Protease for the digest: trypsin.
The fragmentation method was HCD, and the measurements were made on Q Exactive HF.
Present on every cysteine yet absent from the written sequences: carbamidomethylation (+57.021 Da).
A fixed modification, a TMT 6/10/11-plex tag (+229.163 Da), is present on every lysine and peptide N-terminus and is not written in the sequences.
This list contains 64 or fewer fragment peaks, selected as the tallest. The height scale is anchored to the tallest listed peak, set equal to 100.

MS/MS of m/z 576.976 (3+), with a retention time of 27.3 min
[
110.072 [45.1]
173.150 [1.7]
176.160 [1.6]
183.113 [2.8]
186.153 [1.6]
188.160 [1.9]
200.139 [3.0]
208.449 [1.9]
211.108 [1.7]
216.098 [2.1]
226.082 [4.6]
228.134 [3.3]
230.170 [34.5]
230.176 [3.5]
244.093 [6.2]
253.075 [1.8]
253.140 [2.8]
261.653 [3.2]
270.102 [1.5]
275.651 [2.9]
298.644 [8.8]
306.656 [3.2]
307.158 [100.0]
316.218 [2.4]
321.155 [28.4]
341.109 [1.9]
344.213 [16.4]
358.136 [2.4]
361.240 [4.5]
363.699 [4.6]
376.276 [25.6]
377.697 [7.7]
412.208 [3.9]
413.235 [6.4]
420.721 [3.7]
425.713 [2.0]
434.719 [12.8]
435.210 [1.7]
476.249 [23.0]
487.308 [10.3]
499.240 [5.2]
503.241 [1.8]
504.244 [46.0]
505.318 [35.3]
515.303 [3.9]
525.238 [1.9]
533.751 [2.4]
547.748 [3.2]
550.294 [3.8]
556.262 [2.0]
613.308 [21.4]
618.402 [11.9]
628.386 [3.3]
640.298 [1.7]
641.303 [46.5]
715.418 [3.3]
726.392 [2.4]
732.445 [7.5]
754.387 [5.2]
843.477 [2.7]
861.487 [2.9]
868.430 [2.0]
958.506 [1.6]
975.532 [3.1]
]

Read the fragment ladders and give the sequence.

For precursor m/z 576.976 and charge 3+: neutral mass 1727.906 Da.

Reading from the C-terminal end, the y series starts at water plus a proton (19.018):
y1 376.276: +357.258 = K(+229.16)
y2 505.318: +129.042 = E
y3 618.402: +113.084 = L/I
y4 732.445: +114.043 = N
y5 861.487: +129.042 = E
y6 975.532: +114.045 = N
From the final y ion to the full peptide (MH+): 753.38 = an unread stretch

The b ions, taken from the N-terminus, build up from a proton (1.007):
b1 344.213: +343.206 = N with the terminal +229.16
b2 504.244: +160.031 = C(+57.02)
b3 641.303: +137.059 = H
b4 754.387: +113.084 = L/I
b5 868.430: +114.043 = N

Matched peptide: NCHLNENIEK. Calculated mass: 1727.903 Da. The ladders do not distinguish L from I.

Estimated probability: 99%
Interpreted peaks:
imm H	110.072
int LN-CO	200.139
int NE-CO	216.098
int NE-H2O	226.082
int LN	228.134
whole tag	230.170
int NE	244.093
a1	316.218
b3^2	321.155
b1	344.213
int NEN	358.136
y1	376.276
b4^2	377.697
b5-H2O^2	425.713
b5^2	434.719
a2	476.249
y2-H2O	487.308
b6^2	499.240
b2	504.244
y2	505.318
b7-NH3^2	547.748
b7^2	556.262
a3	613.308
y3	618.402
b3	641.303
y4-NH3	715.418
a4	726.392
y4	732.445
b4	754.387
y5-H2O	843.477
y5	861.487
b5	868.430
y6-NH3	958.506
y6	975.532